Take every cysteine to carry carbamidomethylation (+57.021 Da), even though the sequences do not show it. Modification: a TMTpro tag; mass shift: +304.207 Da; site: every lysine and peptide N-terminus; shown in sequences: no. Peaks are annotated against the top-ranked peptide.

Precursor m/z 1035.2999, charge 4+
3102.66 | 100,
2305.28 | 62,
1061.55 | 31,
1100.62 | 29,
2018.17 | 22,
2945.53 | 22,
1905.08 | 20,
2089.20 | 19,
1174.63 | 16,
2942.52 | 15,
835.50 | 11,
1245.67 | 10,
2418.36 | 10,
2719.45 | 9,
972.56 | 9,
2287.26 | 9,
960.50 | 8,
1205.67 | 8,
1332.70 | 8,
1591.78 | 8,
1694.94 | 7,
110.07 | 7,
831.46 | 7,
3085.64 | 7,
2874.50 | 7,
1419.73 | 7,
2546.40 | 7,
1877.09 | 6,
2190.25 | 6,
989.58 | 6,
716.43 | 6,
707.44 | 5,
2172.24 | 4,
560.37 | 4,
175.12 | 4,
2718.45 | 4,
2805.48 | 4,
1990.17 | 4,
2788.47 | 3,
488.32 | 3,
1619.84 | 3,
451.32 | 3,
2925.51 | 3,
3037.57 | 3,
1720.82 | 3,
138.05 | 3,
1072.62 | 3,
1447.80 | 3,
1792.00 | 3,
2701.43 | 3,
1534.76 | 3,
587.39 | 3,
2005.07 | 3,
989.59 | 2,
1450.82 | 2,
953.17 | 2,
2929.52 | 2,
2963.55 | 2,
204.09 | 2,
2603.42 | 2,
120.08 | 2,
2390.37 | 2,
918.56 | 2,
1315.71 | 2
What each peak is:
ion	m/z
y1	175.12
y4	488.32
y5	587.39
y6	716.43
y7	831.46
y8	960.50
y9	1061.55
y10	1174.63
y11	1245.67
y12	1332.70
y13	1419.73
y14	1534.76
y15	1591.78
y16	1720.82
b3	560.37
b4	707.44
b5	835.50
b6	972.56
b7	1100.62
b10	1450.82
b12	1694.94
b13	1792.00
b14	1905.08
b15	2018.17
b16	2089.20
b17	2190.25
b18	2305.28
b19	2418.36
b22	2719.45
b17-H2O	2172.24
b18-H2O	2287.26
b22-H2O	2701.43
b23-H2O	2788.47
a7	1072.62
a14	1877.09
a15	1990.17
a19	2390.37
Imm-H	110.07
Imm-F	120.08
Sequence: AALFQHQPPRPFPIIATDLEGDSSAITEDEVTLVR (confidence 99%)
Precursor error: -0.1 ppm
Bond coverage: 27 of 34
Protein: Phosphorylase b kinase gamma catalytic chain, liver/testis isoform (Phkg2, P31325)
Observed mass: 4137.170 Da
Order not fixed by the main ion series: A1-L3, P8-R10, P11-F12, T32-V34

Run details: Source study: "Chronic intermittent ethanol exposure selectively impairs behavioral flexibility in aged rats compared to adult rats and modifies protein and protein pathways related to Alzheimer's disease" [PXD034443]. In terms of species, the sample is from Rattus norvegicus. Conditions of this sample: material: hippocampus; time: aged (70 weeks old at start); tmt mix: ethanol gavage and water gavage rats; fraction: 17. The digestion used trypsin. Run on Q Exactive HF.